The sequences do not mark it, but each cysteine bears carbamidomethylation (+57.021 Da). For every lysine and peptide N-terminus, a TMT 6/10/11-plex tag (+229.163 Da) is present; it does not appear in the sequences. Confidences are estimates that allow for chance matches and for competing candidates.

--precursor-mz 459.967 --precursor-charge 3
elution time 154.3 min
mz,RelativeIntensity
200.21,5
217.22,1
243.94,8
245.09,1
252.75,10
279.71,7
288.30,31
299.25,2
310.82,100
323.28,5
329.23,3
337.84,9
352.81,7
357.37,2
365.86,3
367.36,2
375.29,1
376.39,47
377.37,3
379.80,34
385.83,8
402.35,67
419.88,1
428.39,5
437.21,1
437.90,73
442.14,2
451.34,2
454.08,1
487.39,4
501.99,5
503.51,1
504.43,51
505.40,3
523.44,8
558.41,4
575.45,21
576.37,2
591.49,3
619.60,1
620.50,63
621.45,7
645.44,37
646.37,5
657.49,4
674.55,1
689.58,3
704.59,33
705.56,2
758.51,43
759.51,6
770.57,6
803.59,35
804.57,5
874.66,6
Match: LTFLVAQK (99%)
PTMs: only the fixed ones | Organism: Homo sapiens | Neutral mass: 1376.879 Da | Stretches of unproven order: L1-F3
Annotated peaks: 252.75 y2++, 288.30 y3++, 337.84 y4++, 352.81 b4++, 376.39 y1+, 377.37 y1+ isotope, 402.35 b5++, 437.90 b6++, 487.39 y2-NH3+, 501.99 b7++, 504.43 y2+, 505.40 y2+ isotope, 558.41 y3-NH3+, 575.45 y3+, 576.37 y3+ isotope, 591.49 b3+, 657.49 y4-NH3+, 674.55 y4+, 704.59 b4+, 705.56 b4+ isotope, 770.57 y5-NH3+, 803.59 b5+, 804.57 b5+ isotope, 874.66 b6+

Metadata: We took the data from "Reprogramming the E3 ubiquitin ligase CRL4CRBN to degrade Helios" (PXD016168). Sample from Homo sapiens. Conditions of this sample: run type: fraction series; strain: Jurkat; material: cells; health: T-cell acute lymphoblastic leukemia cell line; time: 4 hours; tmt channels: vehicle (DMSO) x3, ALV1 1 µM, ALV2 1 µM; fraction: 18. Proteolysis: trypsin. Mass spectrometer Orbitrap Fusion Lumos, fragmentation CID. Low-resolution MS/MS; allow 0.5 m/z on fragment masses.